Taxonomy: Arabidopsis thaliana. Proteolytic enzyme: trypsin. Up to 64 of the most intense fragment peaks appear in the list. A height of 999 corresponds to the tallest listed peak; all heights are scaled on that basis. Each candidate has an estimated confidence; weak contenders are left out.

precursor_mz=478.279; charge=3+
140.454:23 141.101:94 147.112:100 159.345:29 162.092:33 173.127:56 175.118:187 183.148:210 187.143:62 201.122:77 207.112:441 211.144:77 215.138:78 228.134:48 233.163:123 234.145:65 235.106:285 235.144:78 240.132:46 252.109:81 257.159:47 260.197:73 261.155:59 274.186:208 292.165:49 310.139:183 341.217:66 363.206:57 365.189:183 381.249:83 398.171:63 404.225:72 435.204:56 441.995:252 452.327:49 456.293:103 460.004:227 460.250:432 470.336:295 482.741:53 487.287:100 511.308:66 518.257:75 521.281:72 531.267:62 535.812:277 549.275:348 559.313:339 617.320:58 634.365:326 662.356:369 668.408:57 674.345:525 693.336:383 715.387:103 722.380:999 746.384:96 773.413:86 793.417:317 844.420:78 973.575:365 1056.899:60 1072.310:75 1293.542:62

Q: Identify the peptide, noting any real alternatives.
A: YKAPPDYKPLLK 0.99

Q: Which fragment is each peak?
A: y1 = 147.112, y2 = 260.197, y3²⁺ = 187.143, y4 = 470.336, y6²⁺ = 381.249, y8 = 973.575, y8²⁺ = 487.287, y9²⁺ = 535.812, b2 = 292.165, b3 = 363.206, b4 = 460.250

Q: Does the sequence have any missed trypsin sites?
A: Yes: after K2 (1 in all).

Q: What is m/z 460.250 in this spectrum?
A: m/z 460.250 is identified as b4, representing the first 4 residues (YKAP), charge 1+.

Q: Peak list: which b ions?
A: b2, b3 and b4.

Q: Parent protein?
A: Transcription or splicing factor-like protein (Q9LHC3), residues 122 to 133; it is shared, with other genes numbering 4.